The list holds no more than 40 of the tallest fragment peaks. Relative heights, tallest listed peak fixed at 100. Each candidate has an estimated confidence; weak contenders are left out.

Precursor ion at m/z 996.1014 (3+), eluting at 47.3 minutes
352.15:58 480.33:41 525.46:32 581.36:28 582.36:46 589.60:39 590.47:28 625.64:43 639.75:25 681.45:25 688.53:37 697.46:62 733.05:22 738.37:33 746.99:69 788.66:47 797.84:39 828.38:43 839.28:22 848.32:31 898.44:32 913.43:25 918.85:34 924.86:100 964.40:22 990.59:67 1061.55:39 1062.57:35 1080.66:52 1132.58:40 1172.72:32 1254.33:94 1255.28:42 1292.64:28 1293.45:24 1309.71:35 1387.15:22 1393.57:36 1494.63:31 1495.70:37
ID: TIHQYGQPDHSEVTTC(+57.02)AYC(+57.02)GVGC(+57.02)AFK (confident, 99%)
Modified residues: carbamidomethylation on C16, carbamidomethylation on C19 and carbamidomethylation on C23
Molecular formula: C127H188N36O42S3
Calculated monoisotopic mass: 2985.2844 Da
Error: -0.7 ppm
Explained intensity: 58%
Bonds covered: 15 of 25
Neutral mass: 2985.282 Da
Residues the ladder does not order: T1-I2, G6-Q7, P8-H10, S11-V13, C23-K26
What each peak is: 352.15 = b3; 480.33 = b4; 525.46 = y4; 582.36 = y5; 589.60 = b10 2+; 681.45 = y6; 738.37 = y7; 746.99 = b13 2+; 797.84 = y14 2+ or b14 2+; 828.38 = b7; 839.28 = b15-H2O 2+ or b15-NH3 2+; 848.32 = b15 2+; 898.44 = y8; 924.86 = y24 3+; 1061.55 = y9; 1132.58 = y10; 1172.72 = y21 2+; 1254.33 = y22 2+; 1292.64 = y11; 1293.45 = y11 13C; 1393.57 = y12 or b12; 1494.63 = y13

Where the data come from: Sample origin: Methylorubrum extorquens PA1. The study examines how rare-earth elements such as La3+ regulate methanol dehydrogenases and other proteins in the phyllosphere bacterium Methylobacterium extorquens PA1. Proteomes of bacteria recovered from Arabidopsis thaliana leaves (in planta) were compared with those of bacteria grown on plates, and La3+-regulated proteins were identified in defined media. The sample: strain: PA1; material: bacterial cells. The digestion used trypsin. Note that the data were acquired on Orbitrap Fusion with HCD fragmentation. Expect fragment mass errors of up to 0.5 m/z.